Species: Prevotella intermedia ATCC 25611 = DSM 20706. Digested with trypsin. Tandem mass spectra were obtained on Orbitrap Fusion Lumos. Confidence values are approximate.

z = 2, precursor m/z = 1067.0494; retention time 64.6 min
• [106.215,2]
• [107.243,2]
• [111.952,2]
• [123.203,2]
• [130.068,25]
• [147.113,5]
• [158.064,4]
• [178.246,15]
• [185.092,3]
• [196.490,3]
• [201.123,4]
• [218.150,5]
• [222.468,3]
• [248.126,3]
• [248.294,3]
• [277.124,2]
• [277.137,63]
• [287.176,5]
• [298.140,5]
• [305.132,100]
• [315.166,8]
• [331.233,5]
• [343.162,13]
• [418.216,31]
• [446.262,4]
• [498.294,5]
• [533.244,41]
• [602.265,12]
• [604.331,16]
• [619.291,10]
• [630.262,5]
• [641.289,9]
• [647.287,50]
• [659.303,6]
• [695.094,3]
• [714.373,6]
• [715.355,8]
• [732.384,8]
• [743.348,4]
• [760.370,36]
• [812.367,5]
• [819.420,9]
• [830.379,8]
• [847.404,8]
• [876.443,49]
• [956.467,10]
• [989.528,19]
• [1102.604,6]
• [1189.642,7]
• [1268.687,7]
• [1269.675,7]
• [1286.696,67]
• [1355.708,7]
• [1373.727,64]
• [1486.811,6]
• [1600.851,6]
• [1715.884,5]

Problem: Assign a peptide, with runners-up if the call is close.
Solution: (+26)-MFLDNISPSLIGSQGTDIAK
Probability: 85%
Other contenders: something unlisted (15%)

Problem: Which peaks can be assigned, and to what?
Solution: y1 (147.113); y2 (218.150); y3 (331.233); y4 (446.262); y6 (604.331); y7 (732.384); y8 (819.420); y9 (876.443); y10 (989.528); y11 (1102.604); y12 (1189.642); y13 (1286.696); y14 (1373.727); y15 (1486.811); y16 (1600.851); y17 (1715.884); b1 (158.064); b2 (305.132); b3 (418.216); b4 (533.244); b5 (647.287); b6 (760.370); b7 (847.404); y2-NH3 (201.123); y7-H2O (714.373); y13-H2O (1268.687); y13-NH3 (1269.675); y14-H2O (1355.708); b5-NH3 (630.262); b6-NH3 (743.348); b7-NH3 (830.379); a1 (130.068); a2 (277.137); a5 (619.291); SP internal (185.092); NIS internal (315.166); LDN internal (343.162)